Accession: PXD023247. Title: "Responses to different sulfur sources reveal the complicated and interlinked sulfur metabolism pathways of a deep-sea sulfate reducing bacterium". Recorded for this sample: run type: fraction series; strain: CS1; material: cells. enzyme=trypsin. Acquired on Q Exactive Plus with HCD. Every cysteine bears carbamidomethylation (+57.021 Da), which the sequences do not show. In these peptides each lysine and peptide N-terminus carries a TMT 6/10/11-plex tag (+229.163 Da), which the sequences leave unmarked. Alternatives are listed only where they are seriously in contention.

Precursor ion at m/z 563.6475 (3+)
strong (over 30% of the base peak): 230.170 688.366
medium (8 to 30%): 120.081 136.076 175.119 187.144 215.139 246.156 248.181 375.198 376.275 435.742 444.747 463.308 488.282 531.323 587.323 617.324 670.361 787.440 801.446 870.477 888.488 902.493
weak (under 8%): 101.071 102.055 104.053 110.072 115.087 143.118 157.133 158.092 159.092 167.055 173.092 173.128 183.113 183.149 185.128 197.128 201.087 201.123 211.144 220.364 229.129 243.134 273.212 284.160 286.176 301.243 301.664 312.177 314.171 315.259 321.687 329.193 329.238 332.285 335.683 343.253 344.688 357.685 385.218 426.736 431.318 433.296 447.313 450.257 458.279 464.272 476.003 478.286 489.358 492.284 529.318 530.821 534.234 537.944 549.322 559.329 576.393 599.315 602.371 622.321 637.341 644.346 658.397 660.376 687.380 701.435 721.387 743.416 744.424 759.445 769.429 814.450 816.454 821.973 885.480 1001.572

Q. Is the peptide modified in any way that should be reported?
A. No modification to report.

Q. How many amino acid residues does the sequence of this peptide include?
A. Number of residues: 13.

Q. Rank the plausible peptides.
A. VEETVTLAELEAR
Posterior probability: 99%
Runners-up: nothing close

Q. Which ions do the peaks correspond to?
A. 688.366 b4+, 230.170 intact tag, 617.324 y5+, 246.156 y2+, 175.119 y1+, 488.282 y4+, 870.477 b6-H2O+, 187.144 internal TL-CO, 902.493 y8+, 787.440 b5+, 587.323 b3+, 670.361 b4-H2O+, 888.488 b6+, 801.446 y7+, 375.198 y3+, 215.139 internal TL, 102.055 immonium E, 183.113 internal TV-H2O, 201.087 internal AE, 458.279 b2+, 335.683 y6-H2O++, 158.092 y1-NH3+, 329.238 b1+, 185.128 internal LA, 492.284 y9-H2O++, 201.123 internal TV, 157.133 internal LA-CO, 314.171 internal LAE, 173.092 internal AE-CO, 599.315 y5-H2O+, 769.429 b5-H2O+, 173.128 internal TV-CO, 229.129 y2-NH3+, 660.376 a4+, 301.243 a1+, 344.688 y6++, 243.134 internal EL, 197.128 internal TL-H2O, 559.329 a3+, 1001.572 b7+, 286.176 internal TLA, 759.445 a5+

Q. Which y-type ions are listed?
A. y1, y2, y3, y4, y5, y6, y7 and y8.

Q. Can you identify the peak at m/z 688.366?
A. Ion b4+ is the peak at m/z 688.366: the first 4 residues (VEET), charge 1+.

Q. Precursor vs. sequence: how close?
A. The error is +0.7 ppm relative to the theoretical m/z of 563.6471.

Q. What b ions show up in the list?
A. b1, b2, b3, b4, b5, b6 and b7.